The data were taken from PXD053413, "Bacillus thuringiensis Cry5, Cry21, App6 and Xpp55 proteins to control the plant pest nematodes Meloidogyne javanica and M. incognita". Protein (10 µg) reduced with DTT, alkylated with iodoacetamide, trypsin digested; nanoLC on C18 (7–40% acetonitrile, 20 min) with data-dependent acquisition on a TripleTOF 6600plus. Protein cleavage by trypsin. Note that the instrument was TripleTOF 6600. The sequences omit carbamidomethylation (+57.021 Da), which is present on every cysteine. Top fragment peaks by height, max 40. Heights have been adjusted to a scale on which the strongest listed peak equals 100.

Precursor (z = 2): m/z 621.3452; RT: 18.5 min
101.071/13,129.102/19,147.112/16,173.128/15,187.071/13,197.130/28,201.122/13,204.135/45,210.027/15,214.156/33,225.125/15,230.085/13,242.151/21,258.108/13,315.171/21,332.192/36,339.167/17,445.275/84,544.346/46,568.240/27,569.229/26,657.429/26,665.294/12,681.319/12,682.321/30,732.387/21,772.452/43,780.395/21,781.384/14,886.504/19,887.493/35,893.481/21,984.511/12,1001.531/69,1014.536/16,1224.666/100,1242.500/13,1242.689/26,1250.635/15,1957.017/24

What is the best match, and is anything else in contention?
QLNNDLVLQGK
Assignment confidence: high, 99%

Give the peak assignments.
101.071 is a1 | 129.102 is y1-H2O | 147.112 is y1 | 204.135 is y2 | 214.156 is a2 | 225.125 is b2-NH3 | 242.151 is b2 | 315.171 is y3-NH3 | 332.192 is y3 | 339.167 is b3-NH3 | 445.275 is y4 | 544.346 is y5 | 568.240 is b5-NH3 | 657.429 is y6 | 681.319 is b6-NH3 | 772.452 is y7 | 780.395 is b7-NH3 | 886.504 is y8 | 893.481 is b8-NH3

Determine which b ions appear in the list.
b2.

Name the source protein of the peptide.
M28 family peptidase (BF38_1082, A0A0B5NRK4), residues 375 to 385; number of other genes with the same peptide: 17.

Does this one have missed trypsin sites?
No, none.

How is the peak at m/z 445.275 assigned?
m/z 445.275 = y4; the last 4 residues (LQGK), charge 1+.